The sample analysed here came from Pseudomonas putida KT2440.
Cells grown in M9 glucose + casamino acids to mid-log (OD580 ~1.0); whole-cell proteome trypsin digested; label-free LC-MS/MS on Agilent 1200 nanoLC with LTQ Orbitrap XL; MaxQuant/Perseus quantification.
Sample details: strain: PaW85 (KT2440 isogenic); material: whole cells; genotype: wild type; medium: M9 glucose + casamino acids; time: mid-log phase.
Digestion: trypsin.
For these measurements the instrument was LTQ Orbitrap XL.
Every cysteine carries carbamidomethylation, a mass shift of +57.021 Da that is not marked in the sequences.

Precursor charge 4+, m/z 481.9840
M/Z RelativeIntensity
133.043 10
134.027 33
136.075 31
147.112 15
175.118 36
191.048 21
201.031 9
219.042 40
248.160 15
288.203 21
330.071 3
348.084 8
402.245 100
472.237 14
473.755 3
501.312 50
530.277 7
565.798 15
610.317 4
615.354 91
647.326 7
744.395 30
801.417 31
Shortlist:
1) KDDICYATQNRQDAVK (0.90)
Precursor error: -2.1 ppm
Cleavages seen: 5 of 15
Measured neutral mass: 1923.907 Da
Fragment ions:
mz,ion
147.112,y1
530.277,y9²⁺
565.798,y10²⁺
647.326,y11²⁺
472.237,b4
133.043,Imm-C(cam)
136.075,Imm-Y